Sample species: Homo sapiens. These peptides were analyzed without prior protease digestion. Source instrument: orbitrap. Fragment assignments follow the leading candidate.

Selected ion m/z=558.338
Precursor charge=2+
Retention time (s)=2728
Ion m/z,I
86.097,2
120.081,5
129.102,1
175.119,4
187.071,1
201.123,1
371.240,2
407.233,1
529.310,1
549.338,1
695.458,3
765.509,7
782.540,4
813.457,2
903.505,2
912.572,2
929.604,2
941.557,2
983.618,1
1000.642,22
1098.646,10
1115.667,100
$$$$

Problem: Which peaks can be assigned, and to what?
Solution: 175.119 is y_1 +R, 782.540 is y_6, 929.604 is y_7 +F, 1000.642 is y_8 +A, 187.071 is b_2 +DA, 941.557 is b_8, 765.509 is y_6-17, 912.572 is y_7-17, 983.618 is y_8-17, 549.338 is p-18^2, 1115.667 is p, 86.097 is immonium L/I, 120.081 is immonium F

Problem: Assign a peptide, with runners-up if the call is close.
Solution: DAFPKRILR, confident, 99%

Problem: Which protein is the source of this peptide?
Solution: Zinc finger protein 195 (ZNF195, O14628), residues 165 to 173.

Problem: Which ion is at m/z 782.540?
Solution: Peak m/z 782.540 -> y_6: the last 6 residues (PKRILR), charge 1+.

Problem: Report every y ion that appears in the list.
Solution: y1, y6, y7 and y8.

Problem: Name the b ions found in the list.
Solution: b2 and b8.